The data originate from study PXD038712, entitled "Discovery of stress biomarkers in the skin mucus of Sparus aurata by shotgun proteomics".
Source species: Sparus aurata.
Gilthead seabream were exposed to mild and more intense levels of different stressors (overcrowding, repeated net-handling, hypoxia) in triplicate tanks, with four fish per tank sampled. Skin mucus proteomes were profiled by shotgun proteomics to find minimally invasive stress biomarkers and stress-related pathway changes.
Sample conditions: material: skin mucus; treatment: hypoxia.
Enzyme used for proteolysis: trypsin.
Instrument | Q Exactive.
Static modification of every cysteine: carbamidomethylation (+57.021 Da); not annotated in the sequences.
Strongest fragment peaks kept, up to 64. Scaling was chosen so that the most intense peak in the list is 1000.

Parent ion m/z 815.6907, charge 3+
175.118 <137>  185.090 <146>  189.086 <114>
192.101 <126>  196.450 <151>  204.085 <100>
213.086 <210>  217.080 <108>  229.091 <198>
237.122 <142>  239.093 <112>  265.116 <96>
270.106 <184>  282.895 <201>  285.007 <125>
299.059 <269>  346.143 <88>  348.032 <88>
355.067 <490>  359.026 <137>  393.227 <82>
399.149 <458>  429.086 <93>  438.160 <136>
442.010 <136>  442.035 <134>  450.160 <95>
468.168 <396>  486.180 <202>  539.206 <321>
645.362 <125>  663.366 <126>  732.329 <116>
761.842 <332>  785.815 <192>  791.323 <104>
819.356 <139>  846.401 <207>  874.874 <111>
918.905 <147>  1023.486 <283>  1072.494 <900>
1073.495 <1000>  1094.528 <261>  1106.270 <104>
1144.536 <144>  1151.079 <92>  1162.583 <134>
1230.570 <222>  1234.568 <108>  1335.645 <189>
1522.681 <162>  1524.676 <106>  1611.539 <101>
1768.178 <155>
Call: YTDTQAQDPDSEAGSSETEASKK [probable]
Chemical formula: C98H153N27O46; Calculated mass: 2444.0463 Da; Mass error: +1.6 ppm; Share of listed intensity explained: 18%; Backbone bonds with an ion: 7 of 22; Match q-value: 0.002; Protein: P2X purinoceptor (P2RX1, A0A671TT77); Protein positions: 372-394; Protein's organism: Sparus aurata; Neutral mass: 2444.050 Da
What each peak is: 237.122 a2+; 265.116 b2+; 663.366 y6+; 761.842 y15++; 791.323 b7-NH3+; 819.356 y16++; 874.874 y17-NH3++; 918.905 y18++; 1023.486 y10+; 1094.528 y11+; 1522.681 y15+